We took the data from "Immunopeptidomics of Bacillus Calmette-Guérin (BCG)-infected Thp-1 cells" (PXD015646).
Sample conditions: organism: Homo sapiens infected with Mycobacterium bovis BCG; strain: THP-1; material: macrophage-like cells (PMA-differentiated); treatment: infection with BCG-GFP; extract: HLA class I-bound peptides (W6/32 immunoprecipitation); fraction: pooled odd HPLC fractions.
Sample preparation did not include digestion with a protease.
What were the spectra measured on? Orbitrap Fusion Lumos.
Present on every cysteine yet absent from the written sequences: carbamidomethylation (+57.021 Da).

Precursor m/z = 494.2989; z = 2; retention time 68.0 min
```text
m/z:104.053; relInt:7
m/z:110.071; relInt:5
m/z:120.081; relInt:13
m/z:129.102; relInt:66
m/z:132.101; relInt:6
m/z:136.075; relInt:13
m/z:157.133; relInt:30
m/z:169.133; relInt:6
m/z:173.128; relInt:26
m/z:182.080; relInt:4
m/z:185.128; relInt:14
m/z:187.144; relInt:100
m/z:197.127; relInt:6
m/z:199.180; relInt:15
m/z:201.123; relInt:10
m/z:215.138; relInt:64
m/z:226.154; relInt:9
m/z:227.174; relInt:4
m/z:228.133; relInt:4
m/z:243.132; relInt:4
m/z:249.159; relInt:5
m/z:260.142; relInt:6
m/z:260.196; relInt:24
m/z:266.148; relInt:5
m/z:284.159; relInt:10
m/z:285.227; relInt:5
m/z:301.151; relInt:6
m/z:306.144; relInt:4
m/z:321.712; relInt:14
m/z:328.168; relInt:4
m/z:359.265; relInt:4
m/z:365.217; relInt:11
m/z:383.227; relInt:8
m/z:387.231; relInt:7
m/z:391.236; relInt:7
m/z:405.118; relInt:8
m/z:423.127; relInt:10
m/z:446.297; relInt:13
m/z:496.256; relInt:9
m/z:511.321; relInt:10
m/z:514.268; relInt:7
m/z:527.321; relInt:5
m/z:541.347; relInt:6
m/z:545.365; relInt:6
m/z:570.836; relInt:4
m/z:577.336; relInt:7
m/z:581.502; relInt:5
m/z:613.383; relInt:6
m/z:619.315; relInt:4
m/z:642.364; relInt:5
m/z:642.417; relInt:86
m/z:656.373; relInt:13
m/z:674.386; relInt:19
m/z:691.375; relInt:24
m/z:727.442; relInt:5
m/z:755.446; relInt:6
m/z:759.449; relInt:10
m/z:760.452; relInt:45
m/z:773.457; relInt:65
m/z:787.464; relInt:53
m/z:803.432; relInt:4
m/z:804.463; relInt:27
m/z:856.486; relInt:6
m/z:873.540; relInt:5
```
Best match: TLMPVSVKL
Est. probability: 99%
Modifications: none; Formula: C45H82N10O12S; Share of listed intensity explained: 45%; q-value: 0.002; Protein match: Zinc finger and BTB domain-containing protein 49 (ZBTB49, Q6ZSB9); Position in protein: 624-632; Neutral mass: 986.583 Da; Residues the ladder does not order: T1-L2
Explained peaks: 132.101 y1 | 260.196 y2 | 359.265 y3 | 446.297 y4 | 545.365 y5 | 642.417 y6 | 321.712 y6++ | 773.457 y7 | 387.231 y7++ | 215.138 b2 | 856.486 b8 | 755.446 y7-H2O | 197.127 b2-H2O | 328.168 b3-H2O | 187.144 a2 | 266.148 int PVS-H2O | 284.159 int PVS | 383.227 int PVSV | 511.321 int PVSVK | 104.053 imm M